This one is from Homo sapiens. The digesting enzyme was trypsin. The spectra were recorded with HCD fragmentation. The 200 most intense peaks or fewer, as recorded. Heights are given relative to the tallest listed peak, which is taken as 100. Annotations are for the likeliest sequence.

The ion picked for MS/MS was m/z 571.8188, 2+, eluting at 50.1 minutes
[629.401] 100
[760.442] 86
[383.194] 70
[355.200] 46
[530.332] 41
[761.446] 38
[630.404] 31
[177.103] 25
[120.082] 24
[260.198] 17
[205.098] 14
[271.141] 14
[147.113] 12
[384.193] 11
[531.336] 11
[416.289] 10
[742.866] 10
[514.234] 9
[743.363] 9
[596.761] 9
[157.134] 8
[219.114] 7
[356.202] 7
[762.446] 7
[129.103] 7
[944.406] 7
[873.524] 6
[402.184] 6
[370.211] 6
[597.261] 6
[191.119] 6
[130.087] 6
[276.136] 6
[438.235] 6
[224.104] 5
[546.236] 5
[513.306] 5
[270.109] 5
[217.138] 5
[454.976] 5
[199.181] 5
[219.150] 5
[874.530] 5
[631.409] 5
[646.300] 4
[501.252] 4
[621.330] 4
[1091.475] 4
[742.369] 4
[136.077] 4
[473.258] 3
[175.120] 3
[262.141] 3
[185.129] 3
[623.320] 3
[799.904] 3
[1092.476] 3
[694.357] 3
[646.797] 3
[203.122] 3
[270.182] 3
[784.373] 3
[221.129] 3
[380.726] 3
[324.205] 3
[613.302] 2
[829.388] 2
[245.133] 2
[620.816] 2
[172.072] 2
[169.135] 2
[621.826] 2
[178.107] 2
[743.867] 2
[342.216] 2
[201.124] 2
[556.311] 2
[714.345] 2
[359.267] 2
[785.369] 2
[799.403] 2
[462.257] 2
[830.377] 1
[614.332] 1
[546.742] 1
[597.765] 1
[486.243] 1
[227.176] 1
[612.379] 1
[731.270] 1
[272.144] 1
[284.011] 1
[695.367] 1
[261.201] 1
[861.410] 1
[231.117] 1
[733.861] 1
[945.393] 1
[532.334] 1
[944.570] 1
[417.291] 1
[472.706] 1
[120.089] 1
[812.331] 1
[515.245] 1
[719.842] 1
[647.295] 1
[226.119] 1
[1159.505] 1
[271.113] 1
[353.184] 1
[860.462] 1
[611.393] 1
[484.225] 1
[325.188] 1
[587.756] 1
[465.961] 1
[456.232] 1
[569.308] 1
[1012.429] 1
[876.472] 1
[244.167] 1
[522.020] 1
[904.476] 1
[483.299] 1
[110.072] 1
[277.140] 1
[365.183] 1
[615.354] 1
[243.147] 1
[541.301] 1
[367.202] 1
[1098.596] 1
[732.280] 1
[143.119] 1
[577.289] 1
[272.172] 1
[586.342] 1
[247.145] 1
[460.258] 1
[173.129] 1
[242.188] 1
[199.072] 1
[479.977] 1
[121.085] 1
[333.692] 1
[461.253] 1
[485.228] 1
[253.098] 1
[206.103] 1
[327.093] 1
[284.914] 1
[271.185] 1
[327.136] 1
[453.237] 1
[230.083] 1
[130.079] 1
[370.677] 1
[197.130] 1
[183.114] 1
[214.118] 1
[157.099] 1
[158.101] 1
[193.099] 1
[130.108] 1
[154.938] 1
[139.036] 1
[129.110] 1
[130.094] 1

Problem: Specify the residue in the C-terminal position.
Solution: Lysine [K].

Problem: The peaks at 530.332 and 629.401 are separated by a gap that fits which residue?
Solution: The spacing of 99.069 matches valine (V), whose residue mass is 99.068.

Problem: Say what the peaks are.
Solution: 129.103 y1-H2O, 130.087 y1-NH3, 147.113 y1, 157.099 int GV, 157.134 int AL-CO, 172.072 int NG, 185.129 int AL, 199.072 b2, 203.122 int MV-CO, 214.118 int VN, 217.138 int LM-CO, 231.117 int MV, 242.188 y2-H2O, 245.133 int LM, 260.198 y2, 261.201 y2 M+1, 270.109 b3, 270.182 int GVL, 271.113 b3 M+1, 271.141 int VNG, 271.185 int GVL M+1, 272.144 int VNG M+1, 355.200 a4, 356.202 a4 M+1, 359.267 y3, 365.183 b4-H2O, 370.211 int VNGV, 380.726 y7++, 383.194 b4, 402.184 int MVNG, 416.289 y4, 417.291 y4 M+1, 486.243 a5, 513.306 y5-NH3, 514.234 b5, 530.332 y5, 531.336 y5 M+1, 532.334 y5 M+2, 612.379 y6-NH3, 613.302 b6, 629.401 y6, 630.404 y6 M+1, 631.409 y6 M+2, 760.442 y7, 761.446 y7 M+1, 762.446 y7 M+2, 784.373 b8, 873.524 y8, 874.530 y8 M+1, 944.570 y9

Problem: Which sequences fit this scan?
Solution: (pyro)-QSALMVNGVLK (very strong)